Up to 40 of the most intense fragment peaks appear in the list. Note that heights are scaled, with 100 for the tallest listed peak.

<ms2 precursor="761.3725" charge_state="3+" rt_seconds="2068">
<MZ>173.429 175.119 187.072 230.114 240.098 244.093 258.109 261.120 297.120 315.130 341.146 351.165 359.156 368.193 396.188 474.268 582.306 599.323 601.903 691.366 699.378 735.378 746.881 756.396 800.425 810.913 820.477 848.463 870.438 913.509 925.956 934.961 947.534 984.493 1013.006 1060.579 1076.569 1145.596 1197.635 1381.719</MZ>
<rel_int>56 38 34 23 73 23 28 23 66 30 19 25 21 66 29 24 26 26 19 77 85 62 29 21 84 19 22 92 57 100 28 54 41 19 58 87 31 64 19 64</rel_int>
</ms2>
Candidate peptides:
#1 EQGVETQEPSHFITPANIER | 0.99
Molecular formula: C98H152N28O35; Calculated mass: 2281.0975 Da; Precursor mass error: -0.8 ppm; From protein: beta-aspartyl-peptidase (BVRB_5g113530, A0A0J8CB59); Measured neutral mass: 2281.096 Da
Peak annotations: y1 175.119; a2 230.114; b2-H2O 240.098; b2 258.109; b3-H2O 297.120; b3 315.130; internal-ETQ-H2O 341.146; internal-ETQ 359.156; b4-H2O 396.188; internal-PSHFI 582.306; y10^2 599.323; y12^2 691.366; y6 699.378; y13-H2O^2 746.881; y7 800.425; y14-H2O^2 810.913; y15^2 870.438; y8 913.509; y16-H2O^2 925.956; y16^2 934.961; y17^2 984.493; y18^2 1013.006; y9 1060.579; y10 1197.635; y12 1381.719

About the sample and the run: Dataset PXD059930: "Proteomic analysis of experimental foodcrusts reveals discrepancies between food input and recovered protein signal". The proteins had been digested by trypsin. Instrument: Orbitrap Fusion (fragmentation by HCD).